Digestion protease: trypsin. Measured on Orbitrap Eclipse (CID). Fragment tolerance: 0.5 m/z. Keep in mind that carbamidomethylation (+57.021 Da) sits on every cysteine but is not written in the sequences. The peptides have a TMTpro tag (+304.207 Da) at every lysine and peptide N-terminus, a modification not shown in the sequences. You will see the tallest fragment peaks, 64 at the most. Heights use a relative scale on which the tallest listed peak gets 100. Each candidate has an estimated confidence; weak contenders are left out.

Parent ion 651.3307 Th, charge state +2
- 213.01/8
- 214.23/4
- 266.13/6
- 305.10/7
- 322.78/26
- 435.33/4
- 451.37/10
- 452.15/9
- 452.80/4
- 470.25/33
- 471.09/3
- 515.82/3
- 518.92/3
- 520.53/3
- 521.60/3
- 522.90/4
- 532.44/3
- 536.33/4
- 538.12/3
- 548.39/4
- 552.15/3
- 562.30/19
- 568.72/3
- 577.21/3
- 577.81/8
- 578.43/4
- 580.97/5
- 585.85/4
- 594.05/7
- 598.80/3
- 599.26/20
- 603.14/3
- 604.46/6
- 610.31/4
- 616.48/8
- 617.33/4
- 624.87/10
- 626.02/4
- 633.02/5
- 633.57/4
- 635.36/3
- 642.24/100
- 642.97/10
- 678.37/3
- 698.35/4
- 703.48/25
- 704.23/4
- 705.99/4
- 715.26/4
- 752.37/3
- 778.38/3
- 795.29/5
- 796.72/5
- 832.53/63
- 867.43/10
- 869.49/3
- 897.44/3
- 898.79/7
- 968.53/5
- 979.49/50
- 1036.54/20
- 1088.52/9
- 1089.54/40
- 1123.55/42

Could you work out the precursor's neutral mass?
1300.647 Da = 2 × (m/z − 1.00728).

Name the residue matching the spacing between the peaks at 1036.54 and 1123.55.
The difference is 87.01, which corresponds to serine (S), residue mass 87.03.

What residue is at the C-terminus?
Cysteine [C].

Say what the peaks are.
266.13 = y2, 305.10 = y3-H2O, 470.25 = y4, 471.09 = y4 M+1, 599.26 = y5, 604.46 = b2, 642.24 = prec-H2O++, 698.35 = y6, 703.48 = b3, 832.53 = b4, 979.49 = b5, 1036.54 = b6, 1123.55 = b7

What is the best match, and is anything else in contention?
* WIVEFGSC | high